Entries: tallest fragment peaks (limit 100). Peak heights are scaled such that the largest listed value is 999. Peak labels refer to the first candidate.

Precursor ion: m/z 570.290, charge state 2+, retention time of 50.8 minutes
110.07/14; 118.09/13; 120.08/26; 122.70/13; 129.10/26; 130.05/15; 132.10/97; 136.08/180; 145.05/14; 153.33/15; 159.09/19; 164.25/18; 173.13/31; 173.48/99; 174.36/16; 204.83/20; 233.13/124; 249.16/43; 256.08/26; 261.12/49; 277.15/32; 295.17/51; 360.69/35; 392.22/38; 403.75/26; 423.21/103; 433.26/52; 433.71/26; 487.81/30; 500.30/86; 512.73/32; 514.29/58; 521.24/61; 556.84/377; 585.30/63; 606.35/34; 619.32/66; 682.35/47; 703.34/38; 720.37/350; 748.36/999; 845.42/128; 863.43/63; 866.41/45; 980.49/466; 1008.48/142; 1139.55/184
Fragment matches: y1 132.10, y2 295.17, y3 392.22, y7 863.43, b2 277.15, b3 433.26, b5 619.32, b6 748.36, b7 845.42, b7++ 423.21, b8 1008.48, a2 249.16, a6 720.37, a8 980.49, internal PY-CO 233.13, internal PY 261.12, immonium Y 136.08
Rank 1: YLREGEPYL
Reliability: confident, 99%
Chemical formula: C53H78N12O16 | Cleavages seen: 6 of 8 | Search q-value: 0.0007 | Neutral mass: 1138.565 Da

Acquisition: Derived from Homo sapiens. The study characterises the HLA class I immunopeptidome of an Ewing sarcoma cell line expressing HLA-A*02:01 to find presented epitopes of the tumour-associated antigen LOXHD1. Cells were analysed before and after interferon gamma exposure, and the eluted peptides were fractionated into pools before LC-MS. Experimental condition: run type: fraction series; strain: SK-N-MC expressing HLA-A*02:01; material: cells; health: Ewing sarcoma; treatment: untreated; extract: HLA class I peptides (bb7.2 immunoprecipitation); fraction: 9. The peptides were not produced by a protease digestion step. Instrument: Orbitrap Fusion.